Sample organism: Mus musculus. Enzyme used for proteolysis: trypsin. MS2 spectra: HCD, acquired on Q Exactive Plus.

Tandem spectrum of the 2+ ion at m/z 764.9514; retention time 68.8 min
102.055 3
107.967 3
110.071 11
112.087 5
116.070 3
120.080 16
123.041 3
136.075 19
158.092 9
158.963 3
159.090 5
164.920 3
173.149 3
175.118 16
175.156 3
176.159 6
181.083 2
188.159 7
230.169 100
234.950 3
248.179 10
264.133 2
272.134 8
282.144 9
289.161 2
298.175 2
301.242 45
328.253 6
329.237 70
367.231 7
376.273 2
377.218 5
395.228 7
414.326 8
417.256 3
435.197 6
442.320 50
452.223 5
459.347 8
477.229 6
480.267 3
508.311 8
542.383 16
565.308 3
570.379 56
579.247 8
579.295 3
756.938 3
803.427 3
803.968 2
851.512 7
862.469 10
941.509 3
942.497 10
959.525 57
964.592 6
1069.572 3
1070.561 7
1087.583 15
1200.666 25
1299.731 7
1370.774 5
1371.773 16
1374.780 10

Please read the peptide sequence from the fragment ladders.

The precursor ion (m/z 764.9514, charge 2+) has a neutral mass of 1527.888 Da.

y series (read from the C-terminus; start 19.018, water plus a proton):
y1 175.118: +156.100 = R
y? 289.161: +114.043 = perhaps N, or G + G
y? 452.223: +163.062 = Y
y? 565.308: +113.085 = L/I
y? 862.469: +297.161 = residues not identified by this step
y? 959.525: +97.056 = P
y? 1087.583: +128.058 = Q
y? 1200.666: +113.083 = L/I
Gap from the last y ion to MH+: 328.23 = V with the terminal +229.16

We read the b series from the N-terminus, starting from a proton (1.007):
b1 329.237: +328.230 = V with the terminal +229.16
b2 442.320: +113.083 = L/I
b3 570.379: +128.059 = Q
b? 851.512: +281.133 = residues not identified by this step
b? 964.592: +113.080 = L/I

Between the cleavages of b 851.512 and y 862.469, by the precursor mass: 184.08 = possibly P + S

Together the steps give [TMT6plex]-VLQP<gap 184.08>LLY<gap 114.043>R, with each open stretch written as its mass. I and L are not distinguished.

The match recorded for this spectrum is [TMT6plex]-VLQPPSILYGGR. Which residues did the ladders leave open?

- PS: calculated 184.085, observed 184.08
- GG: calculated 114.043, observed 114.043
Its calculated mass is 1527.898 Da, and the precursor gives 1527.888.

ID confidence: firm
Ions assigned: 175.12 -> y1 | 289.16 -> y3 | 452.22 -> y4 | 565.31 -> y5 | 862.47 -> y8 | 959.53 -> y9 | 480.27 -> y9 2+ | 1087.58 -> y10 | 1200.67 -> y11 | 329.24 -> b1 | 442.32 -> b2 | 570.38 -> b3 | 851.51 -> b6 | 964.59 -> b7 | 158.09 -> y1-NH3 | 272.13 -> y3-NH3 | 435.20 -> y4-NH3 | 941.51 -> y9-H2O | 942.50 -> y9-NH3 | 1069.57 -> y10-H2O | 1070.56 -> y10-NH3 | 301.24 -> a1 | 414.33 -> a2 | 542.38 -> a3 | 264.13 -> int(PPS-H2O) | 282.14 -> int(PPS) | 298.18 -> int(PSI) | 395.23 -> int(PPSI) | 508.31 -> int(PPSIL) | 112.09 -> Imm-R-NH3 | 136.08 -> Imm-Y | 230.17 -> tag ion